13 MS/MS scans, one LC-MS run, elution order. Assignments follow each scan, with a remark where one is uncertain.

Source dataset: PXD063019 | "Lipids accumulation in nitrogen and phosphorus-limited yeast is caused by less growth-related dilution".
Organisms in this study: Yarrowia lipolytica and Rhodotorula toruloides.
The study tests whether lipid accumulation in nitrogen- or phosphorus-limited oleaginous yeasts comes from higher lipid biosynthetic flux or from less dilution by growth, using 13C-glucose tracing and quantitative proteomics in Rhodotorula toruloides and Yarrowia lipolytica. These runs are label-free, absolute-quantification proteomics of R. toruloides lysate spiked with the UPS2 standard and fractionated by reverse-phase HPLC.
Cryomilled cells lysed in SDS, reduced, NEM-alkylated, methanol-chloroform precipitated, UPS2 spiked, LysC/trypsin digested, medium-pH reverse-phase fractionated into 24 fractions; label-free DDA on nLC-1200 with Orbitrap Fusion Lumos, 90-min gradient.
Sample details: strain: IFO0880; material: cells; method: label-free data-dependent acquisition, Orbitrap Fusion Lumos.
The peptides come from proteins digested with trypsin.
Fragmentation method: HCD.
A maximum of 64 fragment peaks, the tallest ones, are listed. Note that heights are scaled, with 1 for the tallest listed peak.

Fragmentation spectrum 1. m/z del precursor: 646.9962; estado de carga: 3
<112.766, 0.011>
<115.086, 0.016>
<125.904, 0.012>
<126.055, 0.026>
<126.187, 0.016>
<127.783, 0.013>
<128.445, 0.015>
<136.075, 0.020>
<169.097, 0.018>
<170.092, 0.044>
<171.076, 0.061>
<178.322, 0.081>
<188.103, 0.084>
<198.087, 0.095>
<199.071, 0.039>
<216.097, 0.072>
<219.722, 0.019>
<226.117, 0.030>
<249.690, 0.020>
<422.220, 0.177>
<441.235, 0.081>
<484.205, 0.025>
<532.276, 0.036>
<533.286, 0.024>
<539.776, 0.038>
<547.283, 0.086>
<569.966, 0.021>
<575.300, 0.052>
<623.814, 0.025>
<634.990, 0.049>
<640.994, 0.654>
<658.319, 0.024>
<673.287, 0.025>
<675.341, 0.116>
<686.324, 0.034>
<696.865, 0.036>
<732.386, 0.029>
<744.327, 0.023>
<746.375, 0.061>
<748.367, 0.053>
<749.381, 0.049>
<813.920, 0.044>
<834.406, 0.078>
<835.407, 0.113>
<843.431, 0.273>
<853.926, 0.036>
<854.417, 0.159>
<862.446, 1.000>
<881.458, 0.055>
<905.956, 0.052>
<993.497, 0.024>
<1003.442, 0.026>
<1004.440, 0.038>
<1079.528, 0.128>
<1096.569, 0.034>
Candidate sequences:
  QSPYARPAPQPAQSTPSR | 0.90
Modifications: none
Mass error: -2.1 ppm
Share of listed intensity explained: 76%
Bond coverage: 8 of 17
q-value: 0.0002
Identified fragments: 136.075 immonium Y, 169.097 PA internal, 188.103 a2, 198.087 b2-H2O, 199.071 b2-NH3, 216.097 b2, 226.117 PQ internal, 422.220 y8²⁺, 539.776 b10-H2O²⁺, 547.283 y5, 575.300 y16³⁺, 623.814 b12-H2O²⁺, 640.994 p-H2O³⁺, 658.319 y6-NH3, 675.341 y6, 686.324 b6-NH3, 696.865 b13²⁺, 732.386 y14²⁺, 746.375 y7, 813.920 y15²⁺, 843.431 y8, 853.926 y16-NH3²⁺, 854.417 b8-NH3, 862.446 y16²⁺, 905.956 y17²⁺, 1079.528 b10-NH3

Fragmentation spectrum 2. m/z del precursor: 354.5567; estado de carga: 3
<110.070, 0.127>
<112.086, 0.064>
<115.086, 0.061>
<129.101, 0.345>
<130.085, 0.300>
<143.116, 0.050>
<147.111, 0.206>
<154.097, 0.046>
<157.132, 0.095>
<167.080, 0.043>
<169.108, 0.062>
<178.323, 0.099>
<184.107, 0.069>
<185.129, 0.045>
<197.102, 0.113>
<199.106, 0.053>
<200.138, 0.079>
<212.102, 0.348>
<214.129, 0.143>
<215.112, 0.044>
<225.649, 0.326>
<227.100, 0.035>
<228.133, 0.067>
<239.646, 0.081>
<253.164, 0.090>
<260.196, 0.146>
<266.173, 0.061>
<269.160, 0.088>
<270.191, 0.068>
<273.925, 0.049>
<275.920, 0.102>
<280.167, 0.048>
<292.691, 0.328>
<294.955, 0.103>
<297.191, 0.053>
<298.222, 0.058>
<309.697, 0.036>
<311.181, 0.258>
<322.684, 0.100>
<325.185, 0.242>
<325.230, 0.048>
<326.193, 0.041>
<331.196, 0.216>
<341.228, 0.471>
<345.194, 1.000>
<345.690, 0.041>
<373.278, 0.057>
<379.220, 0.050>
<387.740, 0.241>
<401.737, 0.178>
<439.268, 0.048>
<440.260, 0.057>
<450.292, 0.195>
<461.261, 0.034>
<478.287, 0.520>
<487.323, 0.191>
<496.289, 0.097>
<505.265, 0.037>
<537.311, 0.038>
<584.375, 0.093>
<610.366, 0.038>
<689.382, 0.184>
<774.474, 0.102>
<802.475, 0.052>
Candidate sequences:
  ALRHPNILK | 0.99
Modifications: none
Mass error: -2.1 ppm
Share of listed intensity explained: 64%
Bond coverage: 7 of 8
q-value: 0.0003
Identified fragments: 110.070 immonium H, 112.086 immonium R-NH3, 129.101 y1-H2O, 130.085 y1-NH3, 147.111 y1, 157.132 a2, 184.107 PN-CO internal, 185.129 b2, 200.138 NI-CO internal, 212.102 PN internal, 228.133 NI internal, 239.646 b4²⁺, 260.196 y2, 270.191 LR internal, 292.691 y5²⁺, 325.185 PNI internal, 341.228 b3, 345.194 b6²⁺, 373.278 y3, 401.737 b7²⁺, 439.268 y7²⁺, 450.292 a4, 461.261 b4-NH3, 478.287 b4, 487.323 y4, 505.265 RHPN internal, 584.375 y5, 689.382 b6

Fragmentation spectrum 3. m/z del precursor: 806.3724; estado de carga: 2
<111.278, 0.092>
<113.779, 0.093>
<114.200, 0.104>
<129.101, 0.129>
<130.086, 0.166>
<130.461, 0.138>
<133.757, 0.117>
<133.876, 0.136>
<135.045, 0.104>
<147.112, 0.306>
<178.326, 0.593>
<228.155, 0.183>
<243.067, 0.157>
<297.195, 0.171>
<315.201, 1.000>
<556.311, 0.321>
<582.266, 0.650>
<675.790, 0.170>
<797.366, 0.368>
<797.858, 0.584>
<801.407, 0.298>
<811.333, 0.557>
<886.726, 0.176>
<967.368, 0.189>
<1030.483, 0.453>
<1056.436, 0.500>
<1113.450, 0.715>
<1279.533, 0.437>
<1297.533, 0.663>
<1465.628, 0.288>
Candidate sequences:
  RYFDNDSSAGPSPAK | 0.90
Modifications: none
Mass error: -1.4 ppm
Share of listed intensity explained: 75%
Bond coverage: 6 of 14
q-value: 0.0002
Identified fragments: 129.101 y1-H2O, 130.086 y1-NH3, 147.112 y1, 315.201 y3, 556.311 y6, 582.266 b4, 797.366 p-H2O²⁺, 797.858 p-NH3²⁺, 801.407 y9, 811.333 b6, 1030.483 y11, 1056.436 b9, 1113.450 b10, 1279.533 b12-H2O, 1297.533 b12, 1465.628 b14

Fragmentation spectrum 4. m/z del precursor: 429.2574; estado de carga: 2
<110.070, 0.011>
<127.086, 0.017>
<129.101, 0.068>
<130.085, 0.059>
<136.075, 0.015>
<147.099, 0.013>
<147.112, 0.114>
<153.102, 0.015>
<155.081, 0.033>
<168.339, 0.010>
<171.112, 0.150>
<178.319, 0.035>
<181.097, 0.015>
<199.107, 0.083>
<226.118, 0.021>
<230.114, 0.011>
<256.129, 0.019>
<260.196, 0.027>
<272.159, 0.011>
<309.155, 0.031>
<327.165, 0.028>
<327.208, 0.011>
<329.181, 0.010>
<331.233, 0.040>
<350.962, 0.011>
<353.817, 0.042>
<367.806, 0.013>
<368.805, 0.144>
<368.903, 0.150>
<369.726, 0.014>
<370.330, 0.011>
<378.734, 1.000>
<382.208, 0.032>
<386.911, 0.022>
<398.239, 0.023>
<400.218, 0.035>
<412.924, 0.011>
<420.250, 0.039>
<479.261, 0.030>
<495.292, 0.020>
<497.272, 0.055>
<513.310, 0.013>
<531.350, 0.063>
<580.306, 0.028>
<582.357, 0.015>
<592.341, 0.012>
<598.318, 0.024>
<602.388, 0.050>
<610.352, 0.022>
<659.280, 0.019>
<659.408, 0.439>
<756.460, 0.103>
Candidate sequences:
  TPGATVAIK | 0.99
Modifications: none
Mass error: -1.8 ppm
Share of listed intensity explained: 78%
Bond coverage: 7 of 8
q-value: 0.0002
Identified fragments: 127.086 PG-CO internal, 129.101 y1-H2O, 130.085 y1-NH3, 147.112 y1, 155.081 PG internal, 171.112 a2, 181.097 b2-H2O, 199.107 b2, 226.118 PGA internal, 230.114 GAT internal, 256.129 b3, 260.196 y2, 272.159 ATV internal, 309.155 b4-H2O, 327.165 b4, 329.181 GATV internal, 331.233 y3, 369.726 y8-H2O²⁺, 378.734 y8²⁺, 420.250 p-H2O²⁺, 497.272 PGATVA internal, 531.350 y5, 580.306 b7-H2O, 598.318 b7, 602.388 y6, 659.408 y7, 756.460 y8

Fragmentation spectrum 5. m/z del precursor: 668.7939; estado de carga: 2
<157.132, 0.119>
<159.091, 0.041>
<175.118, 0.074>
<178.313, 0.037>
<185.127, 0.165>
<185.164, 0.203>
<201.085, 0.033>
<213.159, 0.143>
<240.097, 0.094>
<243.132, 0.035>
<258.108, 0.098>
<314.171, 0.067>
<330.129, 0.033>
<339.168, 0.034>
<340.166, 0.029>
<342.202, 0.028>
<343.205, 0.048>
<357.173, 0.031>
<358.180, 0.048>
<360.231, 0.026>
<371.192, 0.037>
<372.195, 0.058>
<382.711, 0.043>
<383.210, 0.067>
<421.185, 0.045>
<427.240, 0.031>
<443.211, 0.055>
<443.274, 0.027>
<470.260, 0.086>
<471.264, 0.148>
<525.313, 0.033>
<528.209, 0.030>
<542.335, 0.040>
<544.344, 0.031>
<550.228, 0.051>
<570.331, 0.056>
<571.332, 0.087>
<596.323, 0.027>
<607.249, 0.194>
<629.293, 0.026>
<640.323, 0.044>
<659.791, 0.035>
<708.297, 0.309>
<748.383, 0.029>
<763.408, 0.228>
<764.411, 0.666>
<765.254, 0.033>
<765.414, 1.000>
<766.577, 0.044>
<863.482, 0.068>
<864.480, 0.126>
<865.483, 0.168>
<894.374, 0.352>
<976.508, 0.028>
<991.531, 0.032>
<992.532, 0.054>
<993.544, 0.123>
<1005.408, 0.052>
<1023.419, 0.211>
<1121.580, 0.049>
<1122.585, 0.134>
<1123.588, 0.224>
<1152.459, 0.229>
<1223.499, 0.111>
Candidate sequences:
  LAEEWTGEMDR | 0.99
Modifications: none
Mass error: -2.4 ppm
Share of listed intensity explained: 31%
Bond coverage: 9 of 10
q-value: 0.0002
Identified fragments: 157.132 a2, 159.091 immonium W, 175.118 y1, 185.127 b2, 314.171 b3, 330.129 AEE internal, 421.185 y3, 443.211 b4, 550.228 y4, 607.249 y5, 629.293 b5, 659.791 p-H2O²⁺, 708.297 y6, 894.374 y7, 1005.408 y8-H2O, 1023.419 y8, 1152.459 y9, 1223.499 y10

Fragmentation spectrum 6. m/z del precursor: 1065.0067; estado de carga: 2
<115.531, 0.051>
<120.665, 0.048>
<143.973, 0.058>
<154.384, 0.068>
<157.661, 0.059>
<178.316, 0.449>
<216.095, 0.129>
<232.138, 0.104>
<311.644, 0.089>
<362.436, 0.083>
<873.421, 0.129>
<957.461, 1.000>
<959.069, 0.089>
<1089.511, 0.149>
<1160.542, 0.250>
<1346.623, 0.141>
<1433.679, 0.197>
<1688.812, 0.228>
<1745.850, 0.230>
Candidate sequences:
  TNPAGPSASSVASEEDLANVGR | 0.90
Modifications: none
Mass error: -2.1 ppm
Share of listed intensity explained: 72%
Bond coverage: 8 of 21
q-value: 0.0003
Protein: BY PROTMAP: gi|472582757|gb|EMS20428.1| copper-fist transcription factor [Rhodosporidium toruloides NP11] gi|647402012|emb|CDR48319.1| RHTO0S17e01112g1_1 [Rhodosporidium toruloides] (FGENESH: predicted gene_13.103, A0A0K3CNZ5)
Species: Rhodotorula toruloides
Identified fragments: 216.095 b2, 232.138 y2, 873.421 y18²⁺, 957.461 y20²⁺, 1089.511 y10, 1160.542 y11, 1346.623 y13, 1433.679 y14, 1688.812 y17, 1745.850 y18

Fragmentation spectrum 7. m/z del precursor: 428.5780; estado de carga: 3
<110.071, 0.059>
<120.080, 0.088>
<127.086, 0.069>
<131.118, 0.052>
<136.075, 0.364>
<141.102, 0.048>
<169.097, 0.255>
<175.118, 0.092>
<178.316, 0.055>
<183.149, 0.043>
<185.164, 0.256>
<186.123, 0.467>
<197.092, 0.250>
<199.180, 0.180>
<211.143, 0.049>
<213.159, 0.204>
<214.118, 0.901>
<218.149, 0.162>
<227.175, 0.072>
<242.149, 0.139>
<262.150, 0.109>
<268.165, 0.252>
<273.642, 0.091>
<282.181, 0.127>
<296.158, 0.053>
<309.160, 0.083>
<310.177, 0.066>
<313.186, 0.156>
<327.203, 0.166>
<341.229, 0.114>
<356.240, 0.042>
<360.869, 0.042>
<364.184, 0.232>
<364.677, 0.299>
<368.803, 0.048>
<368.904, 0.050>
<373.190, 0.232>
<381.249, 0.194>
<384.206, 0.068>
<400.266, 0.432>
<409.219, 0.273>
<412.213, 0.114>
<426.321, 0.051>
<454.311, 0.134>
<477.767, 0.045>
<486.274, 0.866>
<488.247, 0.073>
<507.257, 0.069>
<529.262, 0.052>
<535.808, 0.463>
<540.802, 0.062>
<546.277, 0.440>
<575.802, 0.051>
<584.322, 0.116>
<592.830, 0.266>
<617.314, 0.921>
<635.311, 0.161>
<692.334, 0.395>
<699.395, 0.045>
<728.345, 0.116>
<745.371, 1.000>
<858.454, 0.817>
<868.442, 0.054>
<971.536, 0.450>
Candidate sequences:
  VNVLLQAHFSR | 0.99
Modifications: none
Mass error: -1.9 ppm
Share of listed intensity explained: 71%
Bond coverage: 10 of 10
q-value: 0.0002
Identified fragments: 110.071 immonium H, 120.080 immonium F, 175.118 y1, 185.164 VL-CO internal, 186.123 a2, 197.092 b2-NH3, 199.180 LL-CO internal, 213.159 VL internal, 214.118 b2, 227.175 LL internal, 242.149 LQ internal, 262.150 y2, 273.642 y4²⁺, 296.158 b3-NH3, 309.160 y5²⁺, 313.186 b3, 327.203 NVL internal, 364.184 y6-H2O²⁺, 364.677 y6-NH3²⁺, 373.190 y6²⁺, 409.219 y3, 486.274 y8²⁺, 535.808 y9²⁺, 546.277 y4, 592.830 y10²⁺, 617.314 y5, 728.345 y6-NH3, 745.371 y6, 858.454 y7, 971.536 y8

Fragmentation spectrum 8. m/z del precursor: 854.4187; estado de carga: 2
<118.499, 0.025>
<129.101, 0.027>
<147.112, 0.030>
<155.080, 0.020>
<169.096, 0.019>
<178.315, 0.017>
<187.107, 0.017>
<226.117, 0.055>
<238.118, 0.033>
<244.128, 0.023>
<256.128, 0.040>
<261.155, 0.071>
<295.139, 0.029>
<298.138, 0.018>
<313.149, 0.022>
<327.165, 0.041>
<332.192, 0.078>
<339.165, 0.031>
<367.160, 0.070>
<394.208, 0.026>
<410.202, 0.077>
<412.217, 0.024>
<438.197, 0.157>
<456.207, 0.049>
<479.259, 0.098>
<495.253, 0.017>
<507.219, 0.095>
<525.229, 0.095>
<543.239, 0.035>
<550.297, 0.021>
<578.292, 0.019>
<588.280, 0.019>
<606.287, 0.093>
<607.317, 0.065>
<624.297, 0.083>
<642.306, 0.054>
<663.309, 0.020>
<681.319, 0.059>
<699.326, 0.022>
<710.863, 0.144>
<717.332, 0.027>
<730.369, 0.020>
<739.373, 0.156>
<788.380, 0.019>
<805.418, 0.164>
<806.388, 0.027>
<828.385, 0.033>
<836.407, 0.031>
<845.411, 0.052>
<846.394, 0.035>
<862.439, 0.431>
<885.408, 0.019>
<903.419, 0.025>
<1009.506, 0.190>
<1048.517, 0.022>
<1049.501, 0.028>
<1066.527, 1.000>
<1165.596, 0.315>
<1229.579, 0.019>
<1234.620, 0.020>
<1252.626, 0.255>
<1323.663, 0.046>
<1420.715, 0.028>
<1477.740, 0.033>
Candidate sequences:
  ETGPASVGFGPTGAFANK | 0.99
Modifications: none
Mass error: -2.1 ppm
Share of listed intensity explained: 88%
Bond coverage: 15 of 17
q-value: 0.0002
Identified fragments: 129.101 y1-H2O, 147.112 y1, 155.080 GP internal, 169.096 PA internal, 187.107 SV internal, 226.117 GPA internal, 238.118 TGP-H2O internal, 244.128 y2-NH3, 256.128 TGP internal, 261.155 y2, 313.149 GPAS internal, 327.165 TGPA internal, 332.192 y3, 367.160 b4-H2O, 412.217 PASVG internal, 438.197 b5-H2O, 456.207 b5, 479.259 y4, 525.229 b6-H2O, 543.239 b6, 550.297 y5, 607.317 y6, 624.297 b7-H2O, 642.306 b7, 681.319 b8-H2O, 699.326 b8, 710.863 y15²⁺, 730.369 y16-H2O²⁺, 739.373 y16²⁺, 805.418 y8, 828.385 b9-H2O, 845.411 p-H2O²⁺, 846.394 b9, 862.439 y9, 885.408 b10-H2O, 903.419 b10, 1009.506 y10, 1048.517 y11-H2O, 1049.501 y11-NH3, 1066.527 y11, 1165.596 y12, 1229.579 b14, 1234.620 y13-H2O, 1252.626 y13, 1323.663 y14, 1420.715 y15, 1477.740 y16

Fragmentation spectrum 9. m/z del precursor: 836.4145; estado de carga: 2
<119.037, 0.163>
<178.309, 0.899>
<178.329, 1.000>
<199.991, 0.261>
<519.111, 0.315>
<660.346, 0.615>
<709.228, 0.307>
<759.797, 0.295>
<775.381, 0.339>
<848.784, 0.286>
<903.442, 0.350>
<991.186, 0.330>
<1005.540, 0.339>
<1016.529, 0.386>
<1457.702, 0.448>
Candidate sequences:
  ITAC(nem)AALQDPSTDLK | 0.90
Modifications: N-ethylmaleimide on C4
Mass error: -2.4 ppm
Share of listed intensity explained: 34%
Bond coverage: 5 of 14
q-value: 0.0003
Identified fragments: 660.346 y6, 775.381 y7, 903.442 y8, 1016.529 y9, 1457.702 y13

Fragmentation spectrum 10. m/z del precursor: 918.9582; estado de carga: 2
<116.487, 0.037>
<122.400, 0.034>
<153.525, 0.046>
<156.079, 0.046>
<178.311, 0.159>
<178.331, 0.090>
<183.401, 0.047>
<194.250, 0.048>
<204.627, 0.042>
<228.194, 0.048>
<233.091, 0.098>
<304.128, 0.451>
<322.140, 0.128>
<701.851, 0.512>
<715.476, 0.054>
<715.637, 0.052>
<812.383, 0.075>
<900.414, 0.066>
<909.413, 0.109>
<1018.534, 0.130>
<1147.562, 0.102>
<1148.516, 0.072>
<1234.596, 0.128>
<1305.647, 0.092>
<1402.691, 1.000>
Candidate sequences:
  YSALPASEGGEGFVLSPR | 0.90
Modifications: none
Mass error: -1.9 ppm
Share of listed intensity explained: 72%
Bond coverage: 6 of 17
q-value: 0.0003
Identified fragments: 233.091 b2-H2O, 304.128 b3-H2O, 322.140 b3, 701.851 y14²⁺, 1018.534 y10, 1147.562 y11, 1234.596 y12, 1305.647 y13, 1402.691 y14

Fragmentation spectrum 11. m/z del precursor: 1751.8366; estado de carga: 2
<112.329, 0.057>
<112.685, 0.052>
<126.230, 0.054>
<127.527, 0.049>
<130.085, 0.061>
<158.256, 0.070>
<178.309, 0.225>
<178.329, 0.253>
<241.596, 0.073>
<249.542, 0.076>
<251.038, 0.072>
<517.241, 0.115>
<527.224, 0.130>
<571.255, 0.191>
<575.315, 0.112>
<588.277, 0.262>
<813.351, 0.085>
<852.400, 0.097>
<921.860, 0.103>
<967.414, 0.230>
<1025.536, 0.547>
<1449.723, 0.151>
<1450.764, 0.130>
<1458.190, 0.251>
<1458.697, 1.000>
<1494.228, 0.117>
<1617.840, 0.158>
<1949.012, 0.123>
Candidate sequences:
  NPYAAAPPMSNPLDDPYAPAPGQAAPPAANPYAPK | 0.60
  other | 0.40
Identified fragments: 130.085 y1-NH3, 517.241 b5, 527.224 PPMSN internal, 571.255 b6-NH3, 575.315 y5, 588.277 b6, 1025.536 y10, 1449.723 y15, 1458.190 y29²⁺, 1617.840 y17, 1949.012 y20

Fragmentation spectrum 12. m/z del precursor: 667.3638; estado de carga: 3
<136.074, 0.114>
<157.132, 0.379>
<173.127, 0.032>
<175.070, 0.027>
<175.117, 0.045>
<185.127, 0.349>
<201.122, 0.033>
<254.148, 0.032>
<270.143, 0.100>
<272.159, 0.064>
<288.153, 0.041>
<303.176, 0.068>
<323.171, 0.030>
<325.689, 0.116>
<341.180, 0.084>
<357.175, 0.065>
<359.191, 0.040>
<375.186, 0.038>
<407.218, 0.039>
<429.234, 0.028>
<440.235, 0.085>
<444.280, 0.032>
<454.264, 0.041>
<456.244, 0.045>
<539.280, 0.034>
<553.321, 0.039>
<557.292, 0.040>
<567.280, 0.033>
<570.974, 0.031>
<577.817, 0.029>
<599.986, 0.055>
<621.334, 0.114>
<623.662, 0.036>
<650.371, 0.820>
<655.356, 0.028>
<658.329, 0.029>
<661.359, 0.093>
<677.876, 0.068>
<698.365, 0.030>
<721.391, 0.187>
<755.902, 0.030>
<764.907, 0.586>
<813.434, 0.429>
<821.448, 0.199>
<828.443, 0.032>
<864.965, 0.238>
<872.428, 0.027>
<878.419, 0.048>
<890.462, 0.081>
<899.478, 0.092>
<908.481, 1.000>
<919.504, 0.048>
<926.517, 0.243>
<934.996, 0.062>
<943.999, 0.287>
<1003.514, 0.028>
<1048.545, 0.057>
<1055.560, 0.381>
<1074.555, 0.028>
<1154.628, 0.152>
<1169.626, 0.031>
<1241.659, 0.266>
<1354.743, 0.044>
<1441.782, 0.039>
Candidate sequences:
  LASSLSSLSVELYPIHQR | 0.99
Modifications: none
Mass error: -2.1 ppm
Share of listed intensity explained: 90%
Bond coverage: 17 of 17
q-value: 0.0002
Identified fragments: 136.074 immonium Y, 157.132 a2, 173.127 SL-CO internal, 175.070 SS internal, 175.117 y1, 185.127 b2, 201.122 SL internal, 254.148 b3-H2O, 270.143 SSL-H2O internal, 272.159 b3, 288.153 SSL internal, 303.176 y2, 325.689 y5²⁺, 341.180 b4-H2O, 359.191 b4, 375.186 SSLS internal, 407.218 y6²⁺, 429.234 LSVE internal, 440.235 y3, 454.264 b5-H2O, 553.321 y4, 577.817 y9²⁺, 621.334 y10²⁺, 650.371 y5, 661.359 p-H2O³⁺, 677.876 y11²⁺, 721.391 y12²⁺, 755.902 y13-H2O²⁺, 764.907 y13²⁺, 813.434 y6, 821.448 y14²⁺, 828.443 b9-H2O, 864.965 y15²⁺, 899.478 y16-H2O²⁺, 908.481 y16²⁺, 926.517 y7, 934.996 y17-H2O²⁺, 943.999 y17²⁺, 1055.560 y8, 1074.555 b11, 1154.628 y9, 1169.626 b12-H2O, 1241.659 y10, 1354.743 y11, 1441.782 y12

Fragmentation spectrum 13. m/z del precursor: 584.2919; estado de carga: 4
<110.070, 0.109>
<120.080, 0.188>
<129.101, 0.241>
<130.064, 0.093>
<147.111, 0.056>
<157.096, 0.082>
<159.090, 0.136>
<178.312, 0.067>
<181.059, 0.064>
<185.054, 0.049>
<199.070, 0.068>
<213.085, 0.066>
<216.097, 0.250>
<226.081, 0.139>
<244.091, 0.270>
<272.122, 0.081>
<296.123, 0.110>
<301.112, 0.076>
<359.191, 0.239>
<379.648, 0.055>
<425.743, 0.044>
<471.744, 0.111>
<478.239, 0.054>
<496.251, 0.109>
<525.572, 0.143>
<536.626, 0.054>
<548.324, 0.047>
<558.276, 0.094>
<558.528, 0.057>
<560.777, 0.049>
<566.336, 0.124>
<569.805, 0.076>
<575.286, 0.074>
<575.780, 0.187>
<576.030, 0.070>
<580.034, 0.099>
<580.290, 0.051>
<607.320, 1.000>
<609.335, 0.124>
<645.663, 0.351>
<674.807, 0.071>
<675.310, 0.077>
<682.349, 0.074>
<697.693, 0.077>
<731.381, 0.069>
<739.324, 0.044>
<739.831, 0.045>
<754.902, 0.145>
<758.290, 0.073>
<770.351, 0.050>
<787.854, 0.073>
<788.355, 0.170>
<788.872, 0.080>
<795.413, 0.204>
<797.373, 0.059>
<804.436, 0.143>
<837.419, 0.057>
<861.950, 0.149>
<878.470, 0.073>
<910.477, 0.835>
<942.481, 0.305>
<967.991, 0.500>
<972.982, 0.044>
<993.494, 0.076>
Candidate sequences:
  NEGVDPDVVRDPVFWLHPDK | 0.99
Modifications: none
Mass error: -2.4 ppm
Share of listed intensity explained: 72%
Bond coverage: 14 of 19
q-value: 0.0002
Identified fragments: 110.070 immonium H, 120.080 immonium F, 129.101 y1-H2O, 147.111 y1, 157.096 GV internal, 159.090 immonium W, 213.085 DP internal, 216.097 a2, 226.081 b2-H2O, 244.091 b2, 272.122 GVD internal, 301.112 b3, 359.191 y3, 471.744 y7²⁺, 478.239 y4-H2O, 496.251 y4, 536.626 y13³⁺, 569.805 y9²⁺, 580.034 p-NH3⁴⁺, 580.290 p-NH3⁴⁺ M+1, 607.320 y15³⁺, 609.335 y5, 645.663 y16³⁺, 682.349 PDVVRD internal, 697.693 y18³⁺, 754.902 y12²⁺, 795.413 y6, 804.436 y13²⁺, 861.950 y14²⁺, 910.477 y15²⁺, 942.481 y7, 967.991 y16²⁺